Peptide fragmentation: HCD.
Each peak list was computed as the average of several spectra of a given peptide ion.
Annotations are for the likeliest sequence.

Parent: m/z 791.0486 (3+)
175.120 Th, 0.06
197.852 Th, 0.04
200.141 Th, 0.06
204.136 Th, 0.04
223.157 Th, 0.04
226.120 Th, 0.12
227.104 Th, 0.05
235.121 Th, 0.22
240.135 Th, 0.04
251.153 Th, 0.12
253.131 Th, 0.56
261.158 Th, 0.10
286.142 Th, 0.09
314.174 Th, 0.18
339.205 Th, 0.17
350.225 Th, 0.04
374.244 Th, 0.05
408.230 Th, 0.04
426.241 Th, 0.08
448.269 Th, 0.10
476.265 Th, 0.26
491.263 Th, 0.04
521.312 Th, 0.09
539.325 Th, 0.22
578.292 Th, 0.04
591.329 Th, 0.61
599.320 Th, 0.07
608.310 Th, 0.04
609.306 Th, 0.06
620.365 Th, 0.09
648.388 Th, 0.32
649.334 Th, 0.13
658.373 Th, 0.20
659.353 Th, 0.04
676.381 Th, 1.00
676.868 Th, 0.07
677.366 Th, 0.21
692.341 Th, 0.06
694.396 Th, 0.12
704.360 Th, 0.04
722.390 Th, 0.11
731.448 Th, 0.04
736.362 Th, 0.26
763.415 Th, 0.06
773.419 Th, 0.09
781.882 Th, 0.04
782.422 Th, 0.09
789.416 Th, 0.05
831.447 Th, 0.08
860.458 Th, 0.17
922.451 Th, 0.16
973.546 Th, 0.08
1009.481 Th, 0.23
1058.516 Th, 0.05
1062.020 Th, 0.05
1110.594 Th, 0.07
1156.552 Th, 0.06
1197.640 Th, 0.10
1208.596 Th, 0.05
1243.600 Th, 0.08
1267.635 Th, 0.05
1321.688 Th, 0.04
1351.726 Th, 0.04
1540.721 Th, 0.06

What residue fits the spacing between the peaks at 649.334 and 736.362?
A difference of 87.028 is observed; it matches serine (S), residue mass 87.032.

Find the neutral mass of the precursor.
2370.124 Da [(m/z − 1.00728) × 3].

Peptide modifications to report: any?
Modifications to report: none.

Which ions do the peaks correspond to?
[(175.12, "y1 +R"), (578.29, "y5"), (649.33, "y6 +A"), (736.36, "y7 +S"), (922.45, "y8 +W"), (1009.48, "y9 +S"), (1156.55, "y10 +F"), (1243.60, "y11 +S"), (1540.72, "y14 +PEA"), (491.26, "b4"), (831.45, "b7 +KPD"), (608.31, "b11^2"), (240.14, "b2-17")]

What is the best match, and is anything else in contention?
{"KQAYKPDPEASFSWSANTSTR": 0.99}